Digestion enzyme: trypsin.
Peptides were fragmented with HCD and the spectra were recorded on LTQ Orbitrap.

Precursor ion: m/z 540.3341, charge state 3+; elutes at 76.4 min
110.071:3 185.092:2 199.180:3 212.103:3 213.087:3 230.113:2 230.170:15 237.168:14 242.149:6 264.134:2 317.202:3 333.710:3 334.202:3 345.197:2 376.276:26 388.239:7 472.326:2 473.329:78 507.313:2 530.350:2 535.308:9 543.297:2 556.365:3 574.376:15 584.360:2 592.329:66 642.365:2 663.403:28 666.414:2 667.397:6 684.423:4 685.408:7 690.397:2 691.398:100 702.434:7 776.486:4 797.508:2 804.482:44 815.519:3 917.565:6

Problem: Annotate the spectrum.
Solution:
mz,ion
212.103,internal QT-H2O
230.113,internal QT
230.170,tag ion
237.168,y2^2
242.149,internal LQ
317.202,b1
376.276,y1
388.239,b2
473.329,y2
507.313,a3
535.308,b3
556.365,y3-H2O
574.376,y3
592.329,b4
663.403,a5
684.423,y4-H2O
685.408,y4-NH3
691.398,b5
702.434,y4
776.486,a6
797.508,y5-H2O
804.482,b6
815.519,y5
917.565,b7

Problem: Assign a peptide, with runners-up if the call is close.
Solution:
  [TMT6plex]-SAFGVILQTPK[TMT6plex]	0.99